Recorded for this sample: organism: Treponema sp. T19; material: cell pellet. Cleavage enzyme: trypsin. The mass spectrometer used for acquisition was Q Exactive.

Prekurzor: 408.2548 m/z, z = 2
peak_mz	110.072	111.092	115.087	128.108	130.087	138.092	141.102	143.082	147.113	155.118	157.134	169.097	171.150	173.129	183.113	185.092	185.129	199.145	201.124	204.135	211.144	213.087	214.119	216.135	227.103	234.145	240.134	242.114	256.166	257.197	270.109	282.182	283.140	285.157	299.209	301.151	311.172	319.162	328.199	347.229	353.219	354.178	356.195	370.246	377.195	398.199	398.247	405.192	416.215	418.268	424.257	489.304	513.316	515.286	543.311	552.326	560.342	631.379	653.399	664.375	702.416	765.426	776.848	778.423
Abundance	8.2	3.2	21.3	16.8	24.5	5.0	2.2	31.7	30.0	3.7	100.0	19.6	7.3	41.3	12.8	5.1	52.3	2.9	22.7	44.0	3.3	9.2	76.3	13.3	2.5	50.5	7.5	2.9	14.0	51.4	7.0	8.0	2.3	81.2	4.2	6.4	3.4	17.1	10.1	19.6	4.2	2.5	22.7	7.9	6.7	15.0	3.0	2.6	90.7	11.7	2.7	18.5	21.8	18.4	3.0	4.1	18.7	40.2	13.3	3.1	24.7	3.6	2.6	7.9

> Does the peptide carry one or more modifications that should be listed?
Negative.

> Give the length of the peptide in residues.
Its length is 9 residues.

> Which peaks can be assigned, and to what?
[(147.113, "y1"), (234.145, "y2"), (347.229, "y3"), (418.268, "y4"), (489.304, "y5"), (560.342, "y6"), (631.379, "y7"), (702.416, "y8"), (185.129, "b2"), (256.166, "b3"), (130.087, "y1-NH3"), (216.135, "y2-H2O"), (201.124, "y4-NH3++"), (543.311, "y6-NH3"), (157.134, "a2"), (214.119, "int(AAA)"), (285.157, "int(AAAA)")]

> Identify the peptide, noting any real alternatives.
LAAAAAISK
Probability correct: 99%

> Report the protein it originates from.
HAMP domain-containing protein (HMPREF9195_00370, A0AA87NNC3, Treponema medium), residues 361 to 369.